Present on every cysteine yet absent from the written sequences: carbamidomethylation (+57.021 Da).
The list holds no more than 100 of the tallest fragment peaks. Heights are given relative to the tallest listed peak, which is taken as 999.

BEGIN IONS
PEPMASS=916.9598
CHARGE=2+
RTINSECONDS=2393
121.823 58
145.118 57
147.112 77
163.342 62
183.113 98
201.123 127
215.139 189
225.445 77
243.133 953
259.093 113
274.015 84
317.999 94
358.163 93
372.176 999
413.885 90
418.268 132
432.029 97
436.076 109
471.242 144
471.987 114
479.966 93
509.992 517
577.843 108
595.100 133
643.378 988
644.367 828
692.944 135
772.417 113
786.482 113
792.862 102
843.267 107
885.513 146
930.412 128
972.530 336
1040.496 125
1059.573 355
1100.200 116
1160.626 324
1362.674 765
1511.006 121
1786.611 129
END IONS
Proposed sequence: IEEVSDTSSLQ[Deamidated]PQASLK (favoured, 70%); else IEEVSDTSSLQPQ[Deamidated]ASLK (outside chance, 25%)
From protein: RNA polymerase II-associated protein 3 (RPAP3, Q9H6T3) | Protein positions: 499-515 | Species: Homo sapiens
Peak assignments (first sequence): y1 +K at 147.112; y4 +ASL at 418.268; y6 +PQ at 643.378; y7 +Q[Deamidated] at 772.417; y8 +L at 885.513; y9 +S at 972.530; y10 +S at 1059.573; y11 +T at 1160.626; y13 +SD at 1362.674; b2 +IE at 243.133; b3 +E at 372.176; b4 +V at 471.242; b9-H2O at 930.412; a2 at 215.139; int(SL-H2O) at 183.113; int(SL) at 201.123; int(EE) at 259.093; int(EEV) at 358.163

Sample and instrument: Biological source: Homo sapiens. Peptides were generated by digestion with trypsin. How were the ions fragmented? By HCD.